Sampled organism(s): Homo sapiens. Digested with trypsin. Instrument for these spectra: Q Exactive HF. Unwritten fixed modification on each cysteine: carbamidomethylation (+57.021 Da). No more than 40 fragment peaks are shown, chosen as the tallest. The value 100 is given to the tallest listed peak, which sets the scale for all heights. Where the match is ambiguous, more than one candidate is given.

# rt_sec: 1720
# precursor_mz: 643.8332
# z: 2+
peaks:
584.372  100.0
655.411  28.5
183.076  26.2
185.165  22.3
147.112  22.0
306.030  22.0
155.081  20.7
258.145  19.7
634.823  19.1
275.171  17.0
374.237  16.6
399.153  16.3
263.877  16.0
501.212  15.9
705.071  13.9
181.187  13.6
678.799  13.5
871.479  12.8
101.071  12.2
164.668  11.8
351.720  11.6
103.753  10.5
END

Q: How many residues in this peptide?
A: 12 residues in total.

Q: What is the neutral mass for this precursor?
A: 1285.652 Da, where the mass equals 2 times (m/z − 1.00728).

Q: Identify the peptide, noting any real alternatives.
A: QAESSEAPLVQK (confidence 99%)

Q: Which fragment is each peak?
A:
  147.112 y1
  275.171 y2
  374.237 y3
  584.372 y5
  655.411 y6
  871.479 y8
  258.145 y2-NH3
  183.076 b2-NH3
  399.153 b4-NH3
  101.071 a1
  634.823 parent-H2O++

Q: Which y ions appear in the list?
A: y1, y2, y3, y5, y6 and y8.